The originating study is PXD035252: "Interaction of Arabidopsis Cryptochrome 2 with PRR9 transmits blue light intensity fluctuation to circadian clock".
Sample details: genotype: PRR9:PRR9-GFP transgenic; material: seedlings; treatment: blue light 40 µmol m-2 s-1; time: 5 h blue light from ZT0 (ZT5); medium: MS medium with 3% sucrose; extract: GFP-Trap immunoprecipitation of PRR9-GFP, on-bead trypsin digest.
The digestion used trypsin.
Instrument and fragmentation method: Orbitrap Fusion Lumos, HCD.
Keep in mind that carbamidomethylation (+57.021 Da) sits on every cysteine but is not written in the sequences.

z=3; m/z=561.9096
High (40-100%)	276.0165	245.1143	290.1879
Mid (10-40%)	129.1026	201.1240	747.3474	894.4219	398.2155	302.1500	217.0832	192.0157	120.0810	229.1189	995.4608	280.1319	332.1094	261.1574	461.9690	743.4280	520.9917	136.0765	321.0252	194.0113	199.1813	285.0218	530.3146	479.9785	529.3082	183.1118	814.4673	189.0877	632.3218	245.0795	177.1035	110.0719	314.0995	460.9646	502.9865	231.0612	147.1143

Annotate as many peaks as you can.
{"y1 +K": 147.11, "y2 +N": 261.16, "y3 +H": 398.22, "y5 +AY": 632.32, "y6 +D": 747.35, "y7 +F": 894.42, "y8 +T": 995.46, "b2 +LD": 229.12, "y1-H2O": 129.10, "a2": 201.12, "internal DTD-H2O": 314.10, "internal DTD": 332.11, "imm(H)": 110.07, "imm(F)": 120.08, "imm(Y)": 136.08}

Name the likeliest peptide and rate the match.
LDTDDETFDAYHNK (0.99)

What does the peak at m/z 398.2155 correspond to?
m/z 398.2155 is labelled y3, which refers to the last 3 residues (HNK), charge 1+.

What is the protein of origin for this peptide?
Leucine-rich repeat (LRR) family protein (At5g22320, A0A5S9Y680), residues 273 to 286 (not unique: other genes encoding it, 3).

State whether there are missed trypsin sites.
There are none.

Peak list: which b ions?
b2.